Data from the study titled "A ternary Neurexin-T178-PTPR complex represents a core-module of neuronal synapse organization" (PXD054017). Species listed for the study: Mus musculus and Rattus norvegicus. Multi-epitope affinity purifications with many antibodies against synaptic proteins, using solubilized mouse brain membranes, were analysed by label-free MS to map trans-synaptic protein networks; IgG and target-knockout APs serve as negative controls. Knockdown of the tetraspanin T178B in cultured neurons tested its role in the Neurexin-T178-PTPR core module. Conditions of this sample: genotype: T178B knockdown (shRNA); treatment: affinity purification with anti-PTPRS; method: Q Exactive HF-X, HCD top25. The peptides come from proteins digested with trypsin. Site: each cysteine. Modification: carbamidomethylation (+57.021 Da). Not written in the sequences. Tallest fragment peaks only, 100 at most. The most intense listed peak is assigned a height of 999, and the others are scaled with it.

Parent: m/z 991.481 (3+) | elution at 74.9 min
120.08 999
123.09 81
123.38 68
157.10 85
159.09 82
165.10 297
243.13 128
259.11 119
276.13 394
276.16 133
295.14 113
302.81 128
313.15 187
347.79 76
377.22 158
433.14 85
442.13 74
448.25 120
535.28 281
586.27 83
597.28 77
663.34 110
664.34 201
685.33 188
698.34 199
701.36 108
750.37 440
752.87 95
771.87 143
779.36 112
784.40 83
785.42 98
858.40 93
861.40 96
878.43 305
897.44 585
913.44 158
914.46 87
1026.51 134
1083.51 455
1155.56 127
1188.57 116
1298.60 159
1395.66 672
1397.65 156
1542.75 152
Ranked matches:
#1 FQPSLGACVVELEFPSQWFSQSATTR, probability 99%
Mods: only the fixed ones
Elemental formula: C134H198N34O41S
Theoretical neutral mass: 2971.4174 Da
Explained intensity: 69%
Cleavages seen: 15 of 25
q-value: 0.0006
Measured neutral mass: 2971.421 Da
Residues whose order the peaks leave open: F1-Q2, P3-A7, V9-E11, L12-E13, S16-Q17, T25-R26
Assignments:
ion	m/z
y2	276.16
y3	377.22
y4	448.25
y5	535.28
y6	663.34
y7	750.37
y8	897.44
y9	1083.51
y11	1298.60
y12	1395.66
y12 2+	698.34
y13	1542.75
y13 2+	771.87
b2	276.13
b7	701.36
b8	861.40
b11	1188.57
y10-H2O 2+	597.28
b2-NH3	259.11
internal EL	243.13
internal QPS-H2O	295.14
internal QPS	313.15
internal PSLGAC	586.27
imm. F	120.08
imm. W	159.09